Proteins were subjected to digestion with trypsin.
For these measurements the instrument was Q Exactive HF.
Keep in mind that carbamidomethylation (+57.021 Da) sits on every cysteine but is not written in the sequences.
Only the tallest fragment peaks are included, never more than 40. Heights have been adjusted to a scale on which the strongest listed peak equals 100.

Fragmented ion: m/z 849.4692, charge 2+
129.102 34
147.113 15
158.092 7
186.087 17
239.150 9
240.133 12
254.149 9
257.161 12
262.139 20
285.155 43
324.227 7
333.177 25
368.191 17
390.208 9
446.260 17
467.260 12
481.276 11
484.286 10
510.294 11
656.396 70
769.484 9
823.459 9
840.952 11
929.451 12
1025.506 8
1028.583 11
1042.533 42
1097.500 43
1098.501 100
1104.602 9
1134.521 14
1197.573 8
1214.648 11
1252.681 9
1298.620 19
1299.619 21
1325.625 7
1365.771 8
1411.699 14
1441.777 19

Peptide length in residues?
The peptide has 16 residues.

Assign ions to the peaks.
129.102 y1-H2O | 147.113 y1 | 158.092 int. QG-CO | 186.087 int. QG | 239.150 b2-H2O | 240.133 b2-NH3 | 257.161 b2 | 262.139 y2 | 285.155 int. GGLG | 324.227 int. IPL | 333.177 y3 | 446.260 y4 | 467.260 b5-NH3 | 484.286 b5 | 510.294 int. PLLAD | 656.396 y6 | 769.484 y7 | 840.952 prec-NH3^2+ | 929.451 b9 | 1025.506 b10-NH3 | 1028.583 y9 | 1042.533 b10 | 1214.648 y11 | 1252.681 b12 | 1441.777 y14

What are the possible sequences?
KQGGLGEMQIPLLADK
Conf.: secure, 99%